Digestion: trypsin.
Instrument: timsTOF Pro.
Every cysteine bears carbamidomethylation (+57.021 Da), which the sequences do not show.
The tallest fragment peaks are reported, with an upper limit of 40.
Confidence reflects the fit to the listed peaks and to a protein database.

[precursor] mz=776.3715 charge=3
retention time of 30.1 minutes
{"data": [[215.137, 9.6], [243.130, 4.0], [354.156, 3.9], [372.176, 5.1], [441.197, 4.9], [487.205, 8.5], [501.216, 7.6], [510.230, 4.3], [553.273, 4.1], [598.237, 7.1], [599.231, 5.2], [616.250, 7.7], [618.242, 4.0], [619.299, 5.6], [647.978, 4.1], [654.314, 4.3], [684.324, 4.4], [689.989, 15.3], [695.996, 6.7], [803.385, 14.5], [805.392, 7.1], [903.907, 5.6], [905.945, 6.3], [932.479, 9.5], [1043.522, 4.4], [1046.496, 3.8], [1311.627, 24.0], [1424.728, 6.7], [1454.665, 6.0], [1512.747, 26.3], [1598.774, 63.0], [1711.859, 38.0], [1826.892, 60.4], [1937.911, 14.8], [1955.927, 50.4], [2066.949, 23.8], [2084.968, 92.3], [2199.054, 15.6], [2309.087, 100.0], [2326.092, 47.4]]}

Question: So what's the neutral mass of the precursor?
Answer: The m/z less the proton mass (1.00728), all multiplied by 3, is 2326.093 Da.

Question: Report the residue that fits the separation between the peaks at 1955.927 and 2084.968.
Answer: Gap of 129.041 observed, consistent with residue mass 129.043 for glutamate (E).

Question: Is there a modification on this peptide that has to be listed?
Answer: No.

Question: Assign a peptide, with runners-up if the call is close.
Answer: ELEEDISSIHQDKPSDQTQK
Confidence: 0.99

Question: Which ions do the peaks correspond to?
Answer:
215.137	a2
243.130	b2
372.176	b3
487.205	internal LEED
501.216	b4
598.237	b5-H2O
616.250	b5
619.299	y5
803.385	y7
903.907	b16-NH3^2+
1046.496	y9
1311.627	y11
1424.728	y12
1598.774	y14
1711.859	y15
1826.892	y16
1937.911	y17-H2O
1955.927	y17
2066.949	y18-H2O
2084.968	y18

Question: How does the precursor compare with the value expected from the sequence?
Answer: The m/z calculates to 776.3714, so the error is +0.1 ppm.

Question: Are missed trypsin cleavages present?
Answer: The peptide contains none.

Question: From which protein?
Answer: Olfactomedin 4-like 2 (si:ch211-194m7.8, A0A060X8D9, Oncorhynchus mykiss), residues 112 to 131 (shared; other genes: 1).